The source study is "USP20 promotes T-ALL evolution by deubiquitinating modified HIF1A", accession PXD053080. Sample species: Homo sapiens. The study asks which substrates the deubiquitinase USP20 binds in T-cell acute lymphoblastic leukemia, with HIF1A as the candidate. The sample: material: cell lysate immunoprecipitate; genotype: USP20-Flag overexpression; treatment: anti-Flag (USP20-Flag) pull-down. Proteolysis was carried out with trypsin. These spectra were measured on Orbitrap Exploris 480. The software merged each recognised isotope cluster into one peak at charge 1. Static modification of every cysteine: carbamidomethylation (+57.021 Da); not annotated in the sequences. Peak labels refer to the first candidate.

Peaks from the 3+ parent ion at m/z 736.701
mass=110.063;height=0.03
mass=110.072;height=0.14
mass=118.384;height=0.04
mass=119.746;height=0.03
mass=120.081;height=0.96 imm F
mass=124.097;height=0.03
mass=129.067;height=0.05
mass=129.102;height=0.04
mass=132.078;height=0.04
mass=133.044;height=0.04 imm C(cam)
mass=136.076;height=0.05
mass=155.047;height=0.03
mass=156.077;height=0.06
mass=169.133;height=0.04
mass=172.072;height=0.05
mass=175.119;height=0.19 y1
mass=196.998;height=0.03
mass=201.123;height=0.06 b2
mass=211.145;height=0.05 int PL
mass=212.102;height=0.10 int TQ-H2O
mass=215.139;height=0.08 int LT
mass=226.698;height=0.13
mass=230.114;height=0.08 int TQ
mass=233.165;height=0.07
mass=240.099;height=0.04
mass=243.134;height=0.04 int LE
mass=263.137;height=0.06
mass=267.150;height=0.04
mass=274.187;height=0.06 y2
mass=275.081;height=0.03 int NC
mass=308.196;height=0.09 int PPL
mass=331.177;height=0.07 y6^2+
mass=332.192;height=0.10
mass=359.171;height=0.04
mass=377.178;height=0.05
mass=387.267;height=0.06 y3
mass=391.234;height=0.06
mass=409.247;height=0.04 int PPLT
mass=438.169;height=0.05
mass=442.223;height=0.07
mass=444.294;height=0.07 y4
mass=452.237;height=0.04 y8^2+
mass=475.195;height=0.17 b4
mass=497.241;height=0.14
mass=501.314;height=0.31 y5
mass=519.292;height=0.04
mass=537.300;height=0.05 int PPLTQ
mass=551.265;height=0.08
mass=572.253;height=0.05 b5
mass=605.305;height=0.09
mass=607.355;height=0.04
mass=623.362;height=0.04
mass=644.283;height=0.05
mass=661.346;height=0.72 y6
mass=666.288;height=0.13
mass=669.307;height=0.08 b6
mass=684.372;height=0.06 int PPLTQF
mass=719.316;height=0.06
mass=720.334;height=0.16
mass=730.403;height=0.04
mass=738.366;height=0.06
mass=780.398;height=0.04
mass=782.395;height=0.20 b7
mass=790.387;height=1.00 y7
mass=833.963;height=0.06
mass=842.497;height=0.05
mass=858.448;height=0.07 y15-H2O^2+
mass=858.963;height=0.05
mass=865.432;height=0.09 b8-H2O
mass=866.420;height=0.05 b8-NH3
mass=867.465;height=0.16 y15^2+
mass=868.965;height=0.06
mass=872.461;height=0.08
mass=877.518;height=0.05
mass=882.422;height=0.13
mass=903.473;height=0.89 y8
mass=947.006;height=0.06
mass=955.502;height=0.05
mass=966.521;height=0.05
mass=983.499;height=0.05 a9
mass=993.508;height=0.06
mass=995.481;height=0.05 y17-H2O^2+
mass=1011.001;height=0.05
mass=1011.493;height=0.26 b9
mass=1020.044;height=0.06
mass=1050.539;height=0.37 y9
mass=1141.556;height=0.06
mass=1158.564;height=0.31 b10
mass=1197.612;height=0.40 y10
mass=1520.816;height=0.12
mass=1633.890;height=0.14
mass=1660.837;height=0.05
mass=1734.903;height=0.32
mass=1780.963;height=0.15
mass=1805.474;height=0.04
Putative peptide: LSNCPPLTQFFLECGGLVR, 0.99
PTMs: only the fixed ones | Formula: C98H154N26O28S2 | Monoisotopic mass: 2207.0867 Da | Bond coverage: 15 of 18 | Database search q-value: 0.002 | Taxon: Homo sapiens | Observed mass: 2207.081 Da | Residues whose order the peaks leave open: L1-S2, N3-C4, T8-Q9